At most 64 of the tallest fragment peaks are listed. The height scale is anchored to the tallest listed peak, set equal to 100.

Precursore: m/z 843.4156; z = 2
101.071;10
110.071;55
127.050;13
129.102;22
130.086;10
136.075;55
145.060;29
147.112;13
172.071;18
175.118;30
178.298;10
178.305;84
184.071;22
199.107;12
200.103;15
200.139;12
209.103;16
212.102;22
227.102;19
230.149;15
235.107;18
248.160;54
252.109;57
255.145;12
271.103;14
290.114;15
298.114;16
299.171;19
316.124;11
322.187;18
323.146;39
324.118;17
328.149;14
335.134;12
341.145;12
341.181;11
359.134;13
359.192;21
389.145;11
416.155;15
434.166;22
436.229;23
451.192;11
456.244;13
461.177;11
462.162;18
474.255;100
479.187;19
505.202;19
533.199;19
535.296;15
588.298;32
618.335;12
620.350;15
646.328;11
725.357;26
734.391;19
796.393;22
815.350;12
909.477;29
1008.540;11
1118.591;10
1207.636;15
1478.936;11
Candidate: GSGNYAQVIAHNPETK (almost certain)
Modifications: none
Molecular formula: C72H112N22O25
Calculated mass: 1684.8169 Da
Precursor error: -0.1 ppm
Explained intensity: 72%
Cleavages seen: 11 of 15
Source protein: Large ribosomal subunit protein uL2 (O3P69_019233, A0AAW0SVU7)
Protein positions: 129-144
Species: Scylla paramamosain
Ions assigned: {"Imm-Q": 101.071, "Imm-H": 110.071, "b2-H2O+": 127.050, "y1-H2O+": 129.102, "y1-NH3+": 130.086, "Imm-Y": 136.075, "b2+": 145.060, "y1+": 147.112, "int GN": 172.071, "b3-H2O+": 184.071, "int PE-CO": 199.107, "int AQ": 200.103, "int AH": 209.103, "int NP": 212.102, "int PE": 227.102, "y2-H2O+": 230.149, "int YA": 235.107, "y2+": 248.160, "int HN": 252.109, "b4-H2O+": 298.114, "int AQV": 299.171, "b4+": 316.124, "int IAH": 322.187, "int AHN": 323.146, "int PET": 328.149, "int GNY": 335.134, "int NPE": 341.145, "y3-H2O+": 359.192, "int IAHN": 436.229, "a5+": 451.192, "y4-H2O+": 456.244, "b5-H2O+": 461.177, "b5-NH3+": 462.162, "y4+": 474.255, "b5+": 479.187, "b6-NH3+": 533.199, "y5+": 588.298, "y6+": 725.357, "y7+": 796.393, "y8+": 909.477, "y9+": 1008.540, "y10-H2O+": 1118.591, "y11+": 1207.636}

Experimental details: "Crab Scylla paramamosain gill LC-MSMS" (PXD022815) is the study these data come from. The sample analysed here came from Scylla paramamosain. Digestion was done with trypsin. For these measurements the instrument was Orbitrap Fusion Lumos and fragmentation was done by HCD.